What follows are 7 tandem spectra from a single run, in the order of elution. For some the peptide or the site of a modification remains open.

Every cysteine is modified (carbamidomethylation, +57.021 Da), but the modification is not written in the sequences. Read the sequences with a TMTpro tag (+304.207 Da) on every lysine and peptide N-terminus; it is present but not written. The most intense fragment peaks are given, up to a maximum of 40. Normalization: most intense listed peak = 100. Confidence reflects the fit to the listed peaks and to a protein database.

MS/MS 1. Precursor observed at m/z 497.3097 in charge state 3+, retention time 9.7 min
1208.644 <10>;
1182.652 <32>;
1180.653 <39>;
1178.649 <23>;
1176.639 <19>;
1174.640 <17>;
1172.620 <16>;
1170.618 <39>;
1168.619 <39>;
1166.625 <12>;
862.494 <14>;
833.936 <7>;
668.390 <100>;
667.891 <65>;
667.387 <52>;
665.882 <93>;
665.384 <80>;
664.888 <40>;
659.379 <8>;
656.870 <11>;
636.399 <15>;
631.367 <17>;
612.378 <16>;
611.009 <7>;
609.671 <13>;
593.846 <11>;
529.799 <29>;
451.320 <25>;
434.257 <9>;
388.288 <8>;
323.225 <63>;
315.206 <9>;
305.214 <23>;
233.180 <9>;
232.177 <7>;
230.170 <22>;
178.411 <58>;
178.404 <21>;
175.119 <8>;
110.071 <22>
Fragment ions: no assignments
Match: unidentified

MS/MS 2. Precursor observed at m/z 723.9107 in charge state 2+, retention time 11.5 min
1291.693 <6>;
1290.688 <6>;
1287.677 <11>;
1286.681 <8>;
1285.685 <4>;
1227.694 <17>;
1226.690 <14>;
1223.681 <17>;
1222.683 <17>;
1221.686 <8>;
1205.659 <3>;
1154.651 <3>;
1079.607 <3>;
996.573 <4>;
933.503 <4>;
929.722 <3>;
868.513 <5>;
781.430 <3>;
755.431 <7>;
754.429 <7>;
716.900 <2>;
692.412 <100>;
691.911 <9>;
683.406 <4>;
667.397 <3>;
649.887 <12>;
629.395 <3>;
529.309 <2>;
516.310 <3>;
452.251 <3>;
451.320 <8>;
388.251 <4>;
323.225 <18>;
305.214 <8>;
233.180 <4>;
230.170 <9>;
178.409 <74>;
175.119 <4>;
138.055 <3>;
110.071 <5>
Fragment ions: y(1) (451.320) | y(3) (667.397) | y(4) (754.429) | b(1) (452.251) | b(2)-CH4SO (516.310) | b(3)-CH4SO (629.395) | p-CH4SO 2+ (691.911) | tag ion (305.214)
Match: M[Oxidation]QISSEK
Certainty: likely

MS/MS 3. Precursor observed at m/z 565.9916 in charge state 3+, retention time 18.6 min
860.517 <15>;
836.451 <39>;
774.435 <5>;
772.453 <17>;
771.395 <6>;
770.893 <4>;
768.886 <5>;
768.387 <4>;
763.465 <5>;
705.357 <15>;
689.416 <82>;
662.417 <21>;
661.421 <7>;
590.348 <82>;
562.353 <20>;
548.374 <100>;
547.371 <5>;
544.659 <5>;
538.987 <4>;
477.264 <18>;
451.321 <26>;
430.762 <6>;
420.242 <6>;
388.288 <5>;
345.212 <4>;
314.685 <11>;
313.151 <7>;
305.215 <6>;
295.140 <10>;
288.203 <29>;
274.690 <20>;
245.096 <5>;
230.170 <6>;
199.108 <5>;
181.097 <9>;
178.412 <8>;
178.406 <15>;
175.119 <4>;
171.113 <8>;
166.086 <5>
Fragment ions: y(1) (451.321) | y(2) (548.374) | y(2) 2+ (274.690) | y(3) (662.417) | y(4) (763.465) | y(5) (860.517) | y(5) 2+ (430.762) | b(1) (420.242) | b(2) (477.264) | b(3) (590.348) | b(4) (689.416) | b(5) (836.451) | b(5)-CH4SO (772.453) | a(3) (562.353) | a(4) (661.421) | p-CH4SO 3+ (544.659) | internal GI (171.113) | internal PT-H2O (181.097) | internal PT (199.108) | internal M[Oxidation]P (245.096) | internal PTN-H2O (295.140) | internal PTN (313.151) | tag ion (305.215)
Match: DGIVM[Oxidation]PTNPK
Certainty: near certain

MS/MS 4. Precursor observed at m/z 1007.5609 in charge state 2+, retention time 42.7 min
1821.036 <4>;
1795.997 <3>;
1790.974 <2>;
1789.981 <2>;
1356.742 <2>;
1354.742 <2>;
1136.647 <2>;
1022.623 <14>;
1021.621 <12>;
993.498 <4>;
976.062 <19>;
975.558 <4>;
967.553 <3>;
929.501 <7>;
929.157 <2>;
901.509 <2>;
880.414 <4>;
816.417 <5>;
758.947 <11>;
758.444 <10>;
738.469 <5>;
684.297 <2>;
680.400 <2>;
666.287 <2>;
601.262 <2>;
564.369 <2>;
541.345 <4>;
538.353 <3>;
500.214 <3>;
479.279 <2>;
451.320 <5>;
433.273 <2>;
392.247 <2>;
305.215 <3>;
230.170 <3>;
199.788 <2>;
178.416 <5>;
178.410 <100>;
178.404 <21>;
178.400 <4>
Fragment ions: y(1) (451.320) | y(2) (538.353) | y(4) (738.469) | y(7) (1021.621) | b(5) (880.414) | b(6) (993.498) | b(5)-CH4SO (816.417) | b(6)-CH4SO (929.501) | p-CH4SO 2+ (975.558) | tag ion (305.215) | y(7) M+1 (1022.623)
Match: M[Oxidation]ENANIPSVSLSK
Certainty: very likely

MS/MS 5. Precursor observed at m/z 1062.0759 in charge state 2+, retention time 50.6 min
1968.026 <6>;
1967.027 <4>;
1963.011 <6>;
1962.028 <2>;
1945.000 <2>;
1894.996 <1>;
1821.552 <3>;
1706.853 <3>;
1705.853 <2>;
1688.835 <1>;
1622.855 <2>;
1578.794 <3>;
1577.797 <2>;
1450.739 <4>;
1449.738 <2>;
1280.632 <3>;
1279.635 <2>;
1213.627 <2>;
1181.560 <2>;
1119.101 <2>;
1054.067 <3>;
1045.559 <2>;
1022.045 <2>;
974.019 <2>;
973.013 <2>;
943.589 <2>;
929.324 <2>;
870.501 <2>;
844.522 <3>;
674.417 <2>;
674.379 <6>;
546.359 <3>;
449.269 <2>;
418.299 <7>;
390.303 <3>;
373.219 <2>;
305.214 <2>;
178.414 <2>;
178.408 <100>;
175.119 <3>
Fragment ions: y(1) (175.119) | y(11) (1279.635) | y(13) (1449.738) | y(14) (1577.797) | y(15) (1705.853) | b(1) (418.299) | b(2) (546.359) | b(3) (674.417) | b(5) (844.522) | b(6) (943.589) | y(15)-NH3 (1688.835) | a(1) (390.303) | tag ion (305.214) | y(11) M+1 (1280.632) | y(13) M+1 (1450.739) | y(14) M+1 (1578.794) | y(15) M+1 (1706.853)
Match: LQQGIVTSTTQQMIDR
Certainty: very likely

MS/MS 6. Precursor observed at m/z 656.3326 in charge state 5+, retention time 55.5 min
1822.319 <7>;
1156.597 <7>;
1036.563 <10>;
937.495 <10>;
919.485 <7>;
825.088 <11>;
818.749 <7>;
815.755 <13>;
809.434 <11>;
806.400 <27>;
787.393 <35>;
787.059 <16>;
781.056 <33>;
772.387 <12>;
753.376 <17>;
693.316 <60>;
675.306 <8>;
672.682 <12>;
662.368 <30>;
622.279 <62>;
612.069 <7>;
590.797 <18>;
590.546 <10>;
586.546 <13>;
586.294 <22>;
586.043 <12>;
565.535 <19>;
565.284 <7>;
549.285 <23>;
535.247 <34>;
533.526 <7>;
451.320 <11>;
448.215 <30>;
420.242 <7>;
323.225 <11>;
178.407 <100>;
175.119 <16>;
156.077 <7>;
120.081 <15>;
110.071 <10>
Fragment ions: no assignments
Match: unknown

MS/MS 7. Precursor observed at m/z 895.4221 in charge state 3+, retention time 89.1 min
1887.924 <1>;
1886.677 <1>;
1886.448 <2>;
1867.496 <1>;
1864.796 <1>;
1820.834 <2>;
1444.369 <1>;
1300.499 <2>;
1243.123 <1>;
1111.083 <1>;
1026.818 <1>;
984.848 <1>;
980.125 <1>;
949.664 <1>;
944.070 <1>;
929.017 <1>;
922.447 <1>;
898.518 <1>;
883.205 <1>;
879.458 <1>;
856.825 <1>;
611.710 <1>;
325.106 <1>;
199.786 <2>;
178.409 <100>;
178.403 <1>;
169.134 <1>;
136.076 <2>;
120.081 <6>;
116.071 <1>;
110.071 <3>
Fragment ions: no assignments
Match: unidentified

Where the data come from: Sample source (organism): Homo sapiens. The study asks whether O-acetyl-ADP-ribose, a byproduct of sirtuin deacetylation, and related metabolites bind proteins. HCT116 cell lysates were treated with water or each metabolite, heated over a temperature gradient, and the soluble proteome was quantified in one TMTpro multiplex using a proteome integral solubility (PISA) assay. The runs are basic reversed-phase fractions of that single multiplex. Protein cleavage by trypsin. Acquisition: HCD on Orbitrap Fusion Lumos.